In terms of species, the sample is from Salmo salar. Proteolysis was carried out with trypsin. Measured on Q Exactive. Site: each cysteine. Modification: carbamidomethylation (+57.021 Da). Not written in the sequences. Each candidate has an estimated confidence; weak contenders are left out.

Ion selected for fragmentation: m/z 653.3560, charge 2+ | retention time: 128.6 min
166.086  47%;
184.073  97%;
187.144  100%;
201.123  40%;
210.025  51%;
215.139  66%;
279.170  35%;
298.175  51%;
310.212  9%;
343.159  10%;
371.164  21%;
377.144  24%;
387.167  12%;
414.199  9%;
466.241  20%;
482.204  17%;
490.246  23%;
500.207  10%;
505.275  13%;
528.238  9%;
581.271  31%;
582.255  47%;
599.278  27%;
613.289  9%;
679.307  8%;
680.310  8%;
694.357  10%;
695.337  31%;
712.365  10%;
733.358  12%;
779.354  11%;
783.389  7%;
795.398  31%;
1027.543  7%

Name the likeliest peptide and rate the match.
VENANALTITLF, probability 99%

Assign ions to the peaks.
166.086 is y1 | 201.123 is a2 | 279.170 is y2 | 343.159 is b3 | 371.164 is int. NANA | 414.199 is b4 | 528.238 is b5 | 581.271 is b6-H2O | 582.255 is b6-NH3 | 599.278 is b6 | 694.357 is b7-H2O | 695.337 is b7-NH3 | 712.365 is b7 | 795.398 is b8-H2O | 1027.543 is b10

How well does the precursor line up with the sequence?
Referenced to the computed m/z of 653.3561, the error is -0.1 ppm.

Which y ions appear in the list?
y1 and y2.

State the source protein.
Apolipoprotein B-100 isoform X1 (apobb.1, A0A1S3M8X5), residues 1657 to 1668.